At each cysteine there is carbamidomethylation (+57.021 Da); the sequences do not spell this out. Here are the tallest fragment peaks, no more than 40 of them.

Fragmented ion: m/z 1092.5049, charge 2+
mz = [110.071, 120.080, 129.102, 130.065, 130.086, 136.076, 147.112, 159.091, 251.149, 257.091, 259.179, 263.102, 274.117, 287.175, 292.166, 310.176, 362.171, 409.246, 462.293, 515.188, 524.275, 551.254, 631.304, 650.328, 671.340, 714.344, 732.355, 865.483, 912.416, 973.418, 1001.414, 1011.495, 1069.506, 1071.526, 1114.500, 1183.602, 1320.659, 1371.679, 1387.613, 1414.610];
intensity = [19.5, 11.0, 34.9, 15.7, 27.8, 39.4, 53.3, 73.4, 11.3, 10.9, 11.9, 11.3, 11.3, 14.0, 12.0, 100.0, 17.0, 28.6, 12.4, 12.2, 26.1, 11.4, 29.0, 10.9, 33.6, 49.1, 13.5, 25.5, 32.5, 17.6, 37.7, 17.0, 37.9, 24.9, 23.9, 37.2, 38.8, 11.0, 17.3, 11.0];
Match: WSDGSMSLHLGNEVFDVYK
Estimated probability: 0.99
Other candidates: n/a
Modified residues: none
Elemental formula: C98H142N24O31S
Calculated monoisotopic mass: 2182.9994 Da
Cleavages seen: 10 of 18
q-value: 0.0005
Neutral mass: 2182.995 Da
Order not fixed by the main ion series: W1-S2, D3-L8, G11-E13
Interpreted peaks: 310.18: y2 | 159.09: immonium W | 147.11: y1 | 136.08: immonium Y | 1320.66: y11 | 1001.41: b9 | 1183.60: y10 | 129.10: y1-H2O | 671.34: y5 | 409.25: y3 | 130.09: y1-NH3 | 524.28: y4 | 1114.50: b10 | 110.07: immonium H | 973.42: a9 | 362.17: int(VFD) | 515.19: b5-H2O | 292.17: y2-H2O | 274.12: b2 | 251.15: int(LH) | 263.10: int(FD) | 120.08: immonium F | 1414.61: b13

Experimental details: Recorded for this sample: material: cells. Proteins were subjected to digestion with trypsin. Instrument: Orbitrap Fusion Lumos.